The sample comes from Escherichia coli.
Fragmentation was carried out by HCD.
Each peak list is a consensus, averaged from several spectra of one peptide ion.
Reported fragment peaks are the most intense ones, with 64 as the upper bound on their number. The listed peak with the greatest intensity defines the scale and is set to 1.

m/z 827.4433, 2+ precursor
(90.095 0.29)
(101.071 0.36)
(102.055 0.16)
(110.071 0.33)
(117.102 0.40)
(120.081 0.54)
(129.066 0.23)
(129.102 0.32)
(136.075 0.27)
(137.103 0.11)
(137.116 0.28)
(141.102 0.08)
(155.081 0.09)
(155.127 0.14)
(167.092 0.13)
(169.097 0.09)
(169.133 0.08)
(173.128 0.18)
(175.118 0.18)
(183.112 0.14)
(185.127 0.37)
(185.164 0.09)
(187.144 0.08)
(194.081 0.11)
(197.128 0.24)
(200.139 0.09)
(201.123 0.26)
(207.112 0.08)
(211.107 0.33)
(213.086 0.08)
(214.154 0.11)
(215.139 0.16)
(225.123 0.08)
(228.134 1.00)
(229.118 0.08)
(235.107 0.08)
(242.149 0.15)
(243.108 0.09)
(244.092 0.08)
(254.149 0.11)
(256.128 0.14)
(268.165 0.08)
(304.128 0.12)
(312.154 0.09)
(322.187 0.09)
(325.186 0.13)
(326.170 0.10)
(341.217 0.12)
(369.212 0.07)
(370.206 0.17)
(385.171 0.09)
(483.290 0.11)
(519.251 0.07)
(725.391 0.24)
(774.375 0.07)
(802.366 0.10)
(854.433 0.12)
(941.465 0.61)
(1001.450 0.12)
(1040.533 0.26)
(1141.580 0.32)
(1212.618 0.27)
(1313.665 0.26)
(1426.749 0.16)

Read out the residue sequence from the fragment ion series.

Taking the precursor at m/z 827.4433 with its charge of 2+, we get a neutral mass of 1652.872 Da.

y fragments, read from the C-terminus, starting with one water and one proton (19.018):
y1 185.127: +166.109 = R(+10.01)
y3 370.206: +185.079 = possibly A + N, or G + Q (order not shown)
y4 483.290: +113.084 = L/I
y6 725.391: +242.101 = possibly N + Q (order not shown)
y7 854.433: +129.042 = E
y8 941.465: +87.032 = S
y9 1040.533: +99.068 = V
y10 1141.580: +101.047 = T
y11 1212.618: +71.038 = A
y12 1313.665: +101.047 = T
y13 1426.749: +113.084 = L/I
Last y -> MH+ (whole peptide): 227.13 = possibly A + R, or L/I + N, or Q + V (order not shown)

b ladder from the N-terminus, baseline proton = 1.007:
b2 228.134: +227.127 = possibly A + R, or L/I + N, or Q + V (order not shown)
b3 341.217: +113.083 = L/I

So far the sequence reads [gap 227.127]LTATVSE[gap 242.101]L[gap 185.079]R(+10.01), with masses in place of the unread parts. Mass does not tell L from I, so L stands for either.

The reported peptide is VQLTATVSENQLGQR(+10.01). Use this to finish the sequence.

- VQ: calculated 227.127, observed 227.127
- NQ: calculated 242.102, observed 242.101
- GQ: calculated 185.080, observed 185.079
Calculated mass 1652.872 Da; observed 1652.872 Da.

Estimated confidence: 99%
Peak identities: 101.07 -> imm. Q; 102.06 -> imm. E; 185.13 -> y1; 200.14 -> a2; 211.11 -> b2-NH3; 228.13 -> b2; 341.22 -> b3; 370.21 -> y3; 483.29 -> y4; 725.39 -> y6; 854.43 -> y7; 941.47 -> y8; 1040.53 -> y9; 1141.58 -> y10; 1212.62 -> y11; 1313.67 -> y12; 1426.75 -> y13